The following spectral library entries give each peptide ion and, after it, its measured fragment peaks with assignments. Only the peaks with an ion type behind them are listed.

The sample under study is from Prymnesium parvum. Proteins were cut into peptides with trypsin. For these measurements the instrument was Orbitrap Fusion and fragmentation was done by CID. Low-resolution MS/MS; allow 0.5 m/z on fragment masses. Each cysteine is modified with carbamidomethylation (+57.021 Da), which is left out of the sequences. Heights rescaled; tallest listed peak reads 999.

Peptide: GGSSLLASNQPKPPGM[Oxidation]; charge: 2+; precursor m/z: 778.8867
320.18   115 y3; 417.19   574 y4;
418.10   75 y4 isotope; 497.22   58 b6-H2O;
515.24   96 b6; 545.15   37 y5;
568.28   51 b7-H2O; 586.40   117 b7;
587.45   38 b7 isotope; 642.34   999 y6;
643.40   184 y6 isotope; 673.30   47 b8;
752.35   76 y7-H2O; 753.28   98 y7-NH3;
769.82   81 prec-H2O^2+; 884.36   101 y8;
885.47   42 y8 isotope; 897.43   143 b10-H2O;
898.49   194 b10-NH3; 899.40   45 b10-NH3 isotope;
915.53   370 b10; 971.50   212 y9;
1042.45   134 y10; 1140.79   191 b12;
1141.61   154 b12 isotope; 1155.66   54 y11
How sure: almost certain